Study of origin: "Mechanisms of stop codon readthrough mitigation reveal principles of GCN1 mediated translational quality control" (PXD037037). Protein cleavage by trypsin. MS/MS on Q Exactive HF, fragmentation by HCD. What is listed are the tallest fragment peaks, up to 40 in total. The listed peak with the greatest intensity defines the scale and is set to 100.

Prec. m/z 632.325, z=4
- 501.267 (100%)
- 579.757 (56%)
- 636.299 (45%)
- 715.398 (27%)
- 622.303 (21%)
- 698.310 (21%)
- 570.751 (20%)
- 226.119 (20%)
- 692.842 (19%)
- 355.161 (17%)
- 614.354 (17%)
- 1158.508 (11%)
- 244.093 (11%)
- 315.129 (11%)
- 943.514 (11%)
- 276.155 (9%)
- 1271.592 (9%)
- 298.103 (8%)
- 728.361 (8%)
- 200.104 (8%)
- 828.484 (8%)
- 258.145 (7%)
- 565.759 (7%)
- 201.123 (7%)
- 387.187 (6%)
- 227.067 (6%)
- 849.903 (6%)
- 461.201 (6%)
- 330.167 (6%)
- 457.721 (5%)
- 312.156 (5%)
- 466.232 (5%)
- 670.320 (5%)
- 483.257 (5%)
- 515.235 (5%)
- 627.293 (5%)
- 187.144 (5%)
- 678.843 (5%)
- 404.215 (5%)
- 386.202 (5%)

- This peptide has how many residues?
  22 amino acid residues.

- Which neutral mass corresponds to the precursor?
  The value is 2525.271 Da, the product of (m/z − 1.00728) and 4.

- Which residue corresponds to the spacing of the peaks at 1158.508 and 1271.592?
  The residue matching the gap of 113.084 is leucine or isoleucine (L/I), residue mass 113.084.

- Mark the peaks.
  276.155 y2, 404.215 y3, 501.267 y4, 614.354 y5, 715.398 y6, 828.484 y7, 943.514 y8, 698.310 b6, 515.235 b9^2, 1158.508 b10, 579.757 b10^2, 1271.592 b11, 636.299 b11^2, 692.842 b12^2, 728.361 b13^2, 849.903 b15^2, 258.145 y2-18, 386.202 y3-18, 387.187 y3-17, 483.257 y4-18, 570.751 b10-18^2, 627.293 b11-18^2, 670.320 a6, 200.104 int(AQ), 226.119 int(PQ), 244.093 int(QD), 312.156 int(SEI-18), 315.129 int(AQD), 330.167 int(SEI), 355.161 int(PQE), 461.201 int(PFSE)

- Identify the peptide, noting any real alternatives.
  KTDSEHPFSEILAQDLTLPQEK 0.99

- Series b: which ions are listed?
  b6, b9, b10, b11, b12, b13 and b15.

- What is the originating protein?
  Reticulon-like protein (ret-1, G5EDI2, Caenorhabditis elegans), residues 3169 to 3190.